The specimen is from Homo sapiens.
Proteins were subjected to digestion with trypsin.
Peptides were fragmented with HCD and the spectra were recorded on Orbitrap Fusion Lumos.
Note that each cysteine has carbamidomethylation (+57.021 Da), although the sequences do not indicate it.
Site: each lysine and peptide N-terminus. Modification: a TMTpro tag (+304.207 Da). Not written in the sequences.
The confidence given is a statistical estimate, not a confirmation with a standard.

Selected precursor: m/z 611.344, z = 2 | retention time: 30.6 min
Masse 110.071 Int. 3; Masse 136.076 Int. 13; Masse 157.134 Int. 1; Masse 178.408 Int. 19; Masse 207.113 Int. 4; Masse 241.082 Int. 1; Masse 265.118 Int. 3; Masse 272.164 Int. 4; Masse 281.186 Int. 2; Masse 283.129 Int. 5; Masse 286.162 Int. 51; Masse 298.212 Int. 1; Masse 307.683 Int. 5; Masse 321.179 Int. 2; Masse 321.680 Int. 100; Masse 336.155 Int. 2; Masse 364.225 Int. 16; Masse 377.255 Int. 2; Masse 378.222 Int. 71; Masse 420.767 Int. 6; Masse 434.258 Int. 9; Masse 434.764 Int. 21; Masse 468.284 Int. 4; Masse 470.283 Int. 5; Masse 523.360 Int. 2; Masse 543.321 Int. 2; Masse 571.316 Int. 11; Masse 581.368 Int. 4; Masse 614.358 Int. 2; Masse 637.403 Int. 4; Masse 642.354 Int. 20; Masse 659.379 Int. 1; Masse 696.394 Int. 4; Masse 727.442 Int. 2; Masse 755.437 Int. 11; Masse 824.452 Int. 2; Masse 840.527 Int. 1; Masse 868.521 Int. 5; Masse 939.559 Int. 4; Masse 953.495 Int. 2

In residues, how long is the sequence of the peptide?
A total of 8 residues.

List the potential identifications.
1. EHALLAYT 99%

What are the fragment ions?
110.071 immonium H | 136.076 immonium Y | 265.118 y2-18 | 283.129 y2 | 298.212 int(ALL) | 336.155 y3-18 | 378.222 b4(2+) | 434.258 b1 | 434.764 b5(2+) | 470.283 b6(2+) | 543.321 a2 | 571.316 b2 | 614.358 a3 | 642.354 b3 | 727.442 a4 | 755.437 b4 | 840.527 a5 | 868.521 b5 | 939.559 b6

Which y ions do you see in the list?
y2.

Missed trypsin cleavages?
No site was missed.

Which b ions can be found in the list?
b1, b2, b3, b4, b5 and b6.